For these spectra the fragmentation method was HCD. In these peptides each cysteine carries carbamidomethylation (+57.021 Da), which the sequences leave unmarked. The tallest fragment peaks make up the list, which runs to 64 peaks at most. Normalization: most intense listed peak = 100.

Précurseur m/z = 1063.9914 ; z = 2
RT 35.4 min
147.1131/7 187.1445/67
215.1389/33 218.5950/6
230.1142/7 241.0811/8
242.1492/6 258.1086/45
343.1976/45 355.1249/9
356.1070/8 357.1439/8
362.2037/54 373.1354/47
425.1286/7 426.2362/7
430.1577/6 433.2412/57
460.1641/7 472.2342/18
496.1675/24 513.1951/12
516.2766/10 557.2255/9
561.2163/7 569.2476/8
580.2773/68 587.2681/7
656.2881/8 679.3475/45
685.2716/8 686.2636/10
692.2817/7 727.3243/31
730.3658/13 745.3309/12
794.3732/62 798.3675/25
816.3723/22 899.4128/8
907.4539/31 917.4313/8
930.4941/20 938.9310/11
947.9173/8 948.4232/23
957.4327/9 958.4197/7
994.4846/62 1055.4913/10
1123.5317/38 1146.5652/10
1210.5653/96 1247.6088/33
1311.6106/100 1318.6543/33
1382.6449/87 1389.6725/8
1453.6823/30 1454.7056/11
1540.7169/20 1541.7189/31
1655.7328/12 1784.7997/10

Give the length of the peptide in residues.
Its length is 20 residues.

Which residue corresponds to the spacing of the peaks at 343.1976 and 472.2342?
gap=129.0366; residue=glutamate (E); residue mass=129.0426

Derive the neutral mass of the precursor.
It comes to 2125.968 Da, via (m/z − 1.00728) × 2.

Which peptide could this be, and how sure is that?
TIQEDSAATSESLDVM(+15.99)ASQK
Estimated confidence: very high
Other candidates: none close

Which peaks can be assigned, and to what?
147.1131	y1
187.1445	a2
215.1389	b2
230.1142	int SAA
242.1492	int IQ
258.1086	int QE
343.1976	b3
355.1249	int QED-H2O
362.2037	y3
373.1354	int QED
433.2412	y4
460.1641	int QEDS
472.2342	b4
516.2766	y5-CH4SO
580.2773	y5
587.2681	b5
656.2881	b6-H2O
679.3475	y6
727.3243	b7-H2O
745.3309	b7
794.3732	y7
798.3675	b8-H2O
816.3723	b8
899.4128	b9-H2O
907.4539	y8
917.4313	b9
930.4941	y9-CH4SO
947.9173	y18-H2O^2
948.4232	y18-NH3^2
994.4846	y9
1055.4913	precursor-NH3^2
1123.5317	y10
1146.5652	y11-CH4SO
1210.5653	y11
1247.6088	y12-CH4SO
1311.6106	y12
1318.6543	y13-CH4SO
1382.6449	y13
1453.6823	y14
1540.7169	y15
1541.7189	y15+i
1655.7328	y16
1784.7997	y17